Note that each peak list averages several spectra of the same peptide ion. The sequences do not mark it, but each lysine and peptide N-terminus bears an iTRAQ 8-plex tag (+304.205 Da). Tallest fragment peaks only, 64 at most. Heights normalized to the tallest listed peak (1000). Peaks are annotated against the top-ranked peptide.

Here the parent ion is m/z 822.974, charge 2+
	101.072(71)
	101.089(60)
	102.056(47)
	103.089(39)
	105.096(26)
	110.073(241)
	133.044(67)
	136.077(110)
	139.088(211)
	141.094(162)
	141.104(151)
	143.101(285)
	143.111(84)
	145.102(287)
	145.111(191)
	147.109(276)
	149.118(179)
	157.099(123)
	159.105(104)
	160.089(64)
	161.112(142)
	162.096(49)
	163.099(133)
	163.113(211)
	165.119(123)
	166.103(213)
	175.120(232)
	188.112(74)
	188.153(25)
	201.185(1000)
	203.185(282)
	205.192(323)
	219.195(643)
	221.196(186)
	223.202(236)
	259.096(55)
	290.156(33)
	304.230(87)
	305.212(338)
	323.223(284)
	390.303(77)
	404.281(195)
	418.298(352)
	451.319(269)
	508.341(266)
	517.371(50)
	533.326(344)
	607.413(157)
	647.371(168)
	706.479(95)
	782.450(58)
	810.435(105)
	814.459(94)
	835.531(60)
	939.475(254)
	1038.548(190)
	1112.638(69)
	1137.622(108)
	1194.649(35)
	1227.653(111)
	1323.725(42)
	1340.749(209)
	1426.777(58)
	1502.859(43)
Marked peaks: 418.298: b1; 533.326: b2; 305.212: tag ion; 451.319: y1; 508.341: y2; 939.475: b5; 1038.548: b6; 647.371: b3; 607.413: y3; 1227.653: y8; 136.077: immonium Y; 1137.622: b7; 810.435: b4; 706.479: y4; 814.459: p-NH3 2+; 390.303: a1; 1112.638: y7; 835.531: y5; 782.450: a4; 102.056: immonium E; 1194.649: b8
What it could be:
- IDNYEVVGK (confidence 99%)
PTMs: only the fixed ones; Formula: C60[13C]14H121N17[15N]2O22; Explained intensity: 30%; Cleavages seen: 8 of 8; Protein: Aspartate carbamoyltransferase regulatory chain (pyrI, P0A7F3); Residues: 86-94; Protein's organism: Escherichia coli; Order taken from the database: none

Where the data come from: Sample origin: Escherichia coli. Method used for fragmentation: HCD.